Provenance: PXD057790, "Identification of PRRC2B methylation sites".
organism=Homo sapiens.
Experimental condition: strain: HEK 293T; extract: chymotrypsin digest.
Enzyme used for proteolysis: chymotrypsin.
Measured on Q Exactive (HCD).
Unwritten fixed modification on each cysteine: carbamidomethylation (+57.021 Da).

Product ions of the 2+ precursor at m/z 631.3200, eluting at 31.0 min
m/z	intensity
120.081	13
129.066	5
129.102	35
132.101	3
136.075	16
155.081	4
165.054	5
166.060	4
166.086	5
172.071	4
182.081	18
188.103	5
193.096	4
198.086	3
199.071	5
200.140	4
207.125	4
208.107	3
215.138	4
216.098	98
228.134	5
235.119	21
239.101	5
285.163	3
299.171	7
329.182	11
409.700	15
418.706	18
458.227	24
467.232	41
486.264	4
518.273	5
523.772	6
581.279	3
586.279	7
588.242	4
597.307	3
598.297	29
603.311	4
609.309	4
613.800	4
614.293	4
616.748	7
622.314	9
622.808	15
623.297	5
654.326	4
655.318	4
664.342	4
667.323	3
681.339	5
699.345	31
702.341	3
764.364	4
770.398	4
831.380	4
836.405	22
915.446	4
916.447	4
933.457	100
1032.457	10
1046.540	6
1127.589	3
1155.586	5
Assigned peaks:
ion	m/z
y1 +Y	182.081
y4 +PRY	598.297
y5 +T	699.345
y6 +H	836.405
y6^2	418.706
y7 +P	933.457
y7^2	467.232
y8 +L	1046.540
y8^2	523.772
b2 +TN	216.098
b3 +L	329.182
b6 +PHT	664.342
y5-H2O	681.339
y6-H2O^2	409.700
y7-H2O	915.446
y7-H2O^2	458.227
b2-H2O	198.086
b2-NH3	199.071
a2	188.103
p-H2O^2	622.314
p-NH3^2	622.808
NL-CO internal	200.140
PH-CO internal	207.125
NL internal	228.134
PH internal	235.119
TPRY internal	518.273
immonium Y	136.075
y7-H2O isotope	916.447
What it could be:
#1 TNLPHTPRYY | 99%
Modified residues: none | Matched intensity: 73% | Precursor neutral mass: 1260.625 Da